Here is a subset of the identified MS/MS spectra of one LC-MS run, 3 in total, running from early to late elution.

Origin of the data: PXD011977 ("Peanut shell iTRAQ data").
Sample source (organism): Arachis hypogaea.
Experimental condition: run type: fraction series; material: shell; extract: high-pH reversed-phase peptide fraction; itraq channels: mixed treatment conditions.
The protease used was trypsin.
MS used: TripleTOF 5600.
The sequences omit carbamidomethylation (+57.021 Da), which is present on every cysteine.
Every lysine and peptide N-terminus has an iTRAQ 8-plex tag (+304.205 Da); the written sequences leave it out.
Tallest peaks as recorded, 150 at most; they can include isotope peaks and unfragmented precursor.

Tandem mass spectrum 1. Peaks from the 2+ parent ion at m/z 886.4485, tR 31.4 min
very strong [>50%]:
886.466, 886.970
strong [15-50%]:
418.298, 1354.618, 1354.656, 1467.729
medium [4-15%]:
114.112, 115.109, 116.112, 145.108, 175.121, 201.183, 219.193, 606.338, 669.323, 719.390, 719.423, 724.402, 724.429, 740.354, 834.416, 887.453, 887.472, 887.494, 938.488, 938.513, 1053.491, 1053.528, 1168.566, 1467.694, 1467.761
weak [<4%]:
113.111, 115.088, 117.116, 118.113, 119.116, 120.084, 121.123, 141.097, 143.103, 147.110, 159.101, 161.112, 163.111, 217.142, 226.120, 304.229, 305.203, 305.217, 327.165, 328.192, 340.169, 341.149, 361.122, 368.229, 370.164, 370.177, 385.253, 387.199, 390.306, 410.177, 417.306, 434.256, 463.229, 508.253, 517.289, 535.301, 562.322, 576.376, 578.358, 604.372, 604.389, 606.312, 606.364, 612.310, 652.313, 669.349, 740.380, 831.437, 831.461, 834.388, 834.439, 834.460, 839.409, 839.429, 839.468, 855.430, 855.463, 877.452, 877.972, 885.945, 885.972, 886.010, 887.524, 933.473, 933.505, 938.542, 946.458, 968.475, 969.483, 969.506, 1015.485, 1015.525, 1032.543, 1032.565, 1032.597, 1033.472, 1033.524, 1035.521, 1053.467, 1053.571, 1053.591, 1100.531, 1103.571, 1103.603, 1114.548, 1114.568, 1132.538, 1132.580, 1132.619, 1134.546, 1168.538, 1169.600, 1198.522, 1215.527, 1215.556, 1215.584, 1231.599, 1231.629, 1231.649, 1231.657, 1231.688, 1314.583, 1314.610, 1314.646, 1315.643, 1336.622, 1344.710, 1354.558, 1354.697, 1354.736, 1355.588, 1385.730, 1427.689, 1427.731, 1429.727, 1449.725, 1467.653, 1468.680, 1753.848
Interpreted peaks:
175.121 y1
387.199 y3
612.310 y5
669.323 y6
740.380 y7
839.429 y8
938.513 y9
1053.528 y10
1168.566 y11
1354.656 y12
418.298 b1
604.372 b2
719.390 b3
834.439 b4
933.505 b5
1032.565 b6
1103.603 b7
1385.730 b10
370.177 y3-NH3
652.313 y6-NH3
1035.521 y10-H2O
1336.622 y12-H2O
390.306 a1
576.376 a2
877.452 parent-H2O(2+)
877.972 parent-NH3(2+)
886.466 parent(2+)
226.120 int. AGP
341.149 int. QPD
305.217 whole tag
113.111 tag reporter
114.112 tag reporter
115.109 tag reporter
116.112 tag reporter
117.116 tag reporter
118.113 tag reporter
119.116 tag reporter
886.970 parent(2+)+i
887.472 parent(2+)+2i
Assignment: LWDDVVAGPQPDR 0.99
Modifications: only the fixed ones; Precursor neutral mass: 1770.882 Da; Stretches of unproven order: P9-Q10, P11-D12

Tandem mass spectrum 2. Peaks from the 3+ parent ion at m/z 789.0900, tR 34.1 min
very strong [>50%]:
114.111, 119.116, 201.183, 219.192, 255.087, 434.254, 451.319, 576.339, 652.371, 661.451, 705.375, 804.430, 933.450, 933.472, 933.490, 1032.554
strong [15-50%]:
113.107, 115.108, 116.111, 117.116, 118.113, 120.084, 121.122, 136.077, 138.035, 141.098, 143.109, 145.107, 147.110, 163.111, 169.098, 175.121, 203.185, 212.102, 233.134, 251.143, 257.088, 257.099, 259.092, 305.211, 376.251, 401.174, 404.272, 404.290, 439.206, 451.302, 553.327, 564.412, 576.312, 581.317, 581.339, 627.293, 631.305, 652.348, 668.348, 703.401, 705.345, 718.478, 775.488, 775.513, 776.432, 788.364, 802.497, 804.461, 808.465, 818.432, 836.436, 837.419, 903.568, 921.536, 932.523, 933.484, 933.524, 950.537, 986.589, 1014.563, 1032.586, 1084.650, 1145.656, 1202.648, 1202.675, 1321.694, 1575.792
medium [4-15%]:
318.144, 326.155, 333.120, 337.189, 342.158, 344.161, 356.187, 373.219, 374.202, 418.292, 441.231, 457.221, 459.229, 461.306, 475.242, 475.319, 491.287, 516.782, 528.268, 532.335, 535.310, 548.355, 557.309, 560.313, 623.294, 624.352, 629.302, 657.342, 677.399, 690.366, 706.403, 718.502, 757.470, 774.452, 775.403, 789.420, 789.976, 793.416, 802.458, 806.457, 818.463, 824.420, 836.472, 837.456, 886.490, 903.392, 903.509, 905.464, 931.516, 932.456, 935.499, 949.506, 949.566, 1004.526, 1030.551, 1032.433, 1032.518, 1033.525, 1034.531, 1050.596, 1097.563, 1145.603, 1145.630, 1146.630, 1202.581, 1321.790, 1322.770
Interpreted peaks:
451.319 y1
564.412 y2
661.451 y3
718.478 y4
775.488 y5
903.568 y6
1050.596 y7
404.272 b1
461.306 b2
576.339 b3
705.375 b4
804.430 b5
933.484 b6
1032.554 b7
1145.656 b8
1202.648 b9
986.589 y7-CH4SO
886.490 y14-H2O(2+)
1014.563 b7-H2O
548.355 a3
212.102 int. GGP
318.144 int. GLM(ox)
333.120 int. M(ox)QG
401.174 int. GDEV
305.211 whole tag
113.107 tag reporter
114.111 tag reporter
115.108 tag reporter
116.111 tag reporter
117.116 tag reporter
118.113 tag reporter
119.116 tag reporter
121.122 tag reporter
Assignment: VGDEVEVLGLM(ox)QGGPLK 0.99
Modifications: oxidation on M11; Precursor neutral mass: 2364.248 Da; Stretches of unproven order: none

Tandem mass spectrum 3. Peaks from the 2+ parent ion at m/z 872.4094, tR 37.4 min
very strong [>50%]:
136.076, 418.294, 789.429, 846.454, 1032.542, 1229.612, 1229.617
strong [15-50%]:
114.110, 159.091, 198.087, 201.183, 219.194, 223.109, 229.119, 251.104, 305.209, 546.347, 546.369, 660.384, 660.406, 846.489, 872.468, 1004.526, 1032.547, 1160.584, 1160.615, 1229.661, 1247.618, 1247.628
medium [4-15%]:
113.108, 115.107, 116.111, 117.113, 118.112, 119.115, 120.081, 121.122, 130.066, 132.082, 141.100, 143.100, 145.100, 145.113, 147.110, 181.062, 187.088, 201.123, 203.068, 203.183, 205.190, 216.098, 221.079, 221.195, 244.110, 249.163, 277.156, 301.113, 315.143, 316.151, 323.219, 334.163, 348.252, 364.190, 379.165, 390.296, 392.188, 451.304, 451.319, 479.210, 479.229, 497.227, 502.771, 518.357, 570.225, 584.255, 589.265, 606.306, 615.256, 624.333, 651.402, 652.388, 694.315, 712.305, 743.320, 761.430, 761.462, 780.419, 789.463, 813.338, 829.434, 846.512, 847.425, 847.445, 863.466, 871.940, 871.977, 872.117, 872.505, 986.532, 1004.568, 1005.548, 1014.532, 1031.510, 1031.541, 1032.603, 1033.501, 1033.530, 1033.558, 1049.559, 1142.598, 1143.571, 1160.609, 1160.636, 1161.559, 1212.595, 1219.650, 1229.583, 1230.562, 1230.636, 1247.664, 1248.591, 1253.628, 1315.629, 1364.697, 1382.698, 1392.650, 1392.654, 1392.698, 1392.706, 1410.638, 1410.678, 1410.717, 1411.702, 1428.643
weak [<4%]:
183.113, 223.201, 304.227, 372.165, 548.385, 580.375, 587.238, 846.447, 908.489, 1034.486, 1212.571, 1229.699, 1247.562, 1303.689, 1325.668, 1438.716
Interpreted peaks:
221.079 y2
334.163 y3
497.227 y4
584.255 y5
712.305 y6
418.294 b1
546.347 b2
660.406 b3
789.429 b4
846.454 b5
1032.542 b6
1160.609 b7
1247.628 b8
1410.678 b9
203.068 y2-H2O
316.151 y3-H2O
479.210 y4-H2O
694.315 y6-H2O
829.434 b5-NH3
1014.532 b6-H2O
1142.598 b7-H2O
1143.571 b7-NH3
1229.617 b8-H2O
1230.636 b8-NH3
1392.706 b9-H2O
390.296 a1
518.357 a2
1382.698 a9
198.087 int. QS-H2O
201.123 int. LD-CO
216.098 int. QS
223.109 int. SY-CO
229.119 int. LD
244.110 int. GW
249.163 int. YL-CO
251.104 int. SY
277.156 int. YL
301.113 int. NEG
315.143 int. WQ
364.190 int. SYL
372.165 int. GWQ
379.165 int. QSY
136.076 immonium Y
159.091 immonium W
305.209 whole tag
113.108 tag reporter
114.110 tag reporter
115.107 tag reporter
116.111 tag reporter
117.113 tag reporter
118.112 tag reporter
119.115 tag reporter
121.122 tag reporter
1411.702 b9+i
Assignment: LQNEGWQSYLDS 0.99
Modifications: only the fixed ones; Precursor neutral mass: 1742.804 Da; Stretches of unproven order: D11-S12